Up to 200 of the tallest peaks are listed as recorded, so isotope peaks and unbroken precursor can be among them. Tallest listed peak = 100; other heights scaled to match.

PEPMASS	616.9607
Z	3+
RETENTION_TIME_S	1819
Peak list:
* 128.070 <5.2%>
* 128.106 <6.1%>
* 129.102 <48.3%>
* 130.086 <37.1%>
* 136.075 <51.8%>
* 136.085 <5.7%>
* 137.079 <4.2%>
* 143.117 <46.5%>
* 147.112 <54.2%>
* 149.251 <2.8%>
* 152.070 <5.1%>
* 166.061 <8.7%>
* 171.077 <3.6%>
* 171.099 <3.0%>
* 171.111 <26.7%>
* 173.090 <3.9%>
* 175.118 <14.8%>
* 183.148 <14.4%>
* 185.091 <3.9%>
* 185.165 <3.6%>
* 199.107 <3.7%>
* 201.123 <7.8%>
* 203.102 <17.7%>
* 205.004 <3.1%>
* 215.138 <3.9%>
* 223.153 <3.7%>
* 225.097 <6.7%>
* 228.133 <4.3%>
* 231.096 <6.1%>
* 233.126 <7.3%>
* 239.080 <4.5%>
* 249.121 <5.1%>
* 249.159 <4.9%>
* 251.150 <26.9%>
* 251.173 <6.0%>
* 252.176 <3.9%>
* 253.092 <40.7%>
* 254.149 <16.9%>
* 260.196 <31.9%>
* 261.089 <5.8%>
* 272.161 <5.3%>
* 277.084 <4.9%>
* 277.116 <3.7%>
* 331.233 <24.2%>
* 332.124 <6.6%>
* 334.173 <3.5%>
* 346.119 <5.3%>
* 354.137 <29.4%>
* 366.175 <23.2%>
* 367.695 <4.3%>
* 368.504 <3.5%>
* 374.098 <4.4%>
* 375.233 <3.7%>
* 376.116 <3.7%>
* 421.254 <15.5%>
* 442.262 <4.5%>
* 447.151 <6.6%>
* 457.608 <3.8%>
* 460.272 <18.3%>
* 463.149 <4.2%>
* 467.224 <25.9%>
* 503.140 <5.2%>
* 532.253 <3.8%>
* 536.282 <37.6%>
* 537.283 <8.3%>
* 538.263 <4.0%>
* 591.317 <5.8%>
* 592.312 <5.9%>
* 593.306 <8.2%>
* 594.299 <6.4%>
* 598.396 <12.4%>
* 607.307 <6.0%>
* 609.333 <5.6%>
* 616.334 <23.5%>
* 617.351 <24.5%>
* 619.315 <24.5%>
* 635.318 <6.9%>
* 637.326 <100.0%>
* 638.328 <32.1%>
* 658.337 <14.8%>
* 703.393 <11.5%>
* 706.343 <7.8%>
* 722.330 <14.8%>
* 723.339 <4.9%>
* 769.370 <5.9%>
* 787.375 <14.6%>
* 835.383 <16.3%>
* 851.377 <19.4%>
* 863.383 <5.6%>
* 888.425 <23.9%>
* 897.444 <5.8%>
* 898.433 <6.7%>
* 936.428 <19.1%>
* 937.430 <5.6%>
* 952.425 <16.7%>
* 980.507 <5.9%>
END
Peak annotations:
| m/z | ion |
|---|---|
| 147.112 | y1 +K |
| 260.196 | y2 +L |
| 331.233 | y3 +A |
| 460.272 | y4 +E |
| 607.307 | y5 +M(ox) |
| 722.330 | y6 +D |
| 851.377 | y7 +E |
| 952.425 | y8 +T |
| 171.111 | b2 +AV |
| 421.254 | b4 +IH |
| 536.282 | b5 +D |
| 637.326 | b6 +T |
| 367.695 | b7++ +P |
| 897.444 | b8 +Y |
| 129.102 | y1-H2O |
| 130.086 | y1-NH3 |
| 442.262 | y4-H2O |
| 658.337 | y6-CH4SO |
| 787.375 | y7-CH4SO |
| 888.425 | y8-CH4SO |
| 619.315 | b6-H2O |
| 143.117 | a2 |
| 609.333 | a6 |
| 199.107 | internal TP |
| 203.102 | internal TE-CO |
| 223.153 | internal IH-CO |
| 225.097 | internal HD-CO |
| 231.096 | internal TE |
| 251.150 | internal IH |
| 253.092 | internal HD |
| 277.084 | internal M(ox)E |
| 354.137 | internal HDT |
| 366.175 | internal IHD |
| 463.149 | internal DM(ox)EA |
| 467.224 | internal IHDT |
| 136.075 | imm. Y |
| 137.079 | imm. Y M+1 |
| 537.283 | b5 M+1 |
| 638.328 | b6 M+1 |
| 723.339 | y6 M+1 |
First choice: AVIHDTPYTEDM(ox)EALK
Posterior probability: 99%
Next best: nothing close
Modifications: oxidation on M12
Calculated monoisotopic mass: 1847.8611 Da
Precursor error: -0.5 ppm
Cleavages seen: 13 of 15
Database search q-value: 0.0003
Source protein: Protein SSD1 (SSD1, P24276)
Observed mass: 1847.860 Da
Order not shown by the fragments: A1-V2, I3-H4

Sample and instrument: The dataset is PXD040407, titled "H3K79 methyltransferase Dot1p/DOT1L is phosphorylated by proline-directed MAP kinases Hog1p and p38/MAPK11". Sample origin: Saccharomyces cerevisiae. Peptides analysed by nano-LC-MS/MS with HCD on an Orbitrap (Q Exactive). Peptides were produced with trypsin as the protease. The data come from Q Exactive HF.